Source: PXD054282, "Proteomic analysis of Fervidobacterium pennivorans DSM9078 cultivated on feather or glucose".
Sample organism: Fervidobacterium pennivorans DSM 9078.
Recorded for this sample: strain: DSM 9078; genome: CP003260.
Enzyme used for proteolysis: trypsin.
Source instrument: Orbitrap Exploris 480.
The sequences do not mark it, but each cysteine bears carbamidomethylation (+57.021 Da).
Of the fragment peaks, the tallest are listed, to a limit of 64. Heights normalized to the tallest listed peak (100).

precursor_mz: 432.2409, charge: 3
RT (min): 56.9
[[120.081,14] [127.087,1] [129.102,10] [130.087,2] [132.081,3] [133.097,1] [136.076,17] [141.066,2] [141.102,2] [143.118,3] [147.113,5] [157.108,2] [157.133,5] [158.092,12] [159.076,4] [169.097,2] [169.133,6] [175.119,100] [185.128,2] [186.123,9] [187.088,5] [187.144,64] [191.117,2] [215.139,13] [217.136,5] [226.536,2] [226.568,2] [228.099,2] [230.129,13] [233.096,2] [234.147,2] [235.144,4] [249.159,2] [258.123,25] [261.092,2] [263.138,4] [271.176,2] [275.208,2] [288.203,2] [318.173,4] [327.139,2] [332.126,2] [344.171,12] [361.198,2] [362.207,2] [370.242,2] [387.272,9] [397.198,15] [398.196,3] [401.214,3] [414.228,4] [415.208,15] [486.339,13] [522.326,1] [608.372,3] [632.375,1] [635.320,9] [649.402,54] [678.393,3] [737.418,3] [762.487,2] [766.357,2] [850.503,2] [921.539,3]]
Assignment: IMEAIEGYIKK (fairly high, 90%)
Calculated monoisotopic mass: 1293.7003 Da; Share of listed intensity explained: 10%; Backbone bonds with an ion: 6 of 10; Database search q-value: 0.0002; Protein: cysteine-S-conjugate beta-lyase (Ferpe_0257, H9UA60); Protein positions: 473-483
Fragment assignments:
[[120.081,14][?] [127.087,1][?] [129.102,10][y1-H2O] [130.087,2][y1-NH3] [132.081,3][?] [133.097,1][?] [136.076,17][imm(Y)] [141.066,2][?] [141.102,2][?] [143.118,3][?] [147.113,5][y1] [157.108,2][?] [157.133,5][?] [158.092,12][?] [159.076,4][?] [169.097,2][?] [169.133,6][?] [175.119,100][?] [185.128,2][?] [186.123,9][?] [187.088,5][?] [187.144,64][?] [191.117,2][?] [215.139,13][?] [217.136,5][a2] [226.536,2][?] [226.568,2][?] [228.099,2][?] [230.129,13][?] [233.096,2][?] [234.147,2][?] [235.144,4][?] [249.159,2][?] [258.123,25][?] [261.092,2][?] [263.138,4][?] [271.176,2][?] [275.208,2][y2] [288.203,2][?] [318.173,4][?] [327.139,2][?] [332.126,2][?] [344.171,12][?] [361.198,2][?] [362.207,2][?] [370.242,2][?] [387.272,9][?] [397.198,15][?] [398.196,3][?] [401.214,3][?] [414.228,4][?] [415.208,15][?] [486.339,13][?] [522.326,1][?] [608.372,3][y5] [632.375,1][?] [635.320,9][?] [649.402,54][?] [678.393,3][?] [737.418,3][y6] [762.487,2][?] [766.357,2][?] [850.503,2][y7] [921.539,3][y8]]
Likely interfering peptide: TLYVVLR, charge 2, m/z 432.27; its peaks: y1 175.119, b2 215.139, y2 288.203, y3 387.272, y4 486.339, y5 649.402, y6 762.487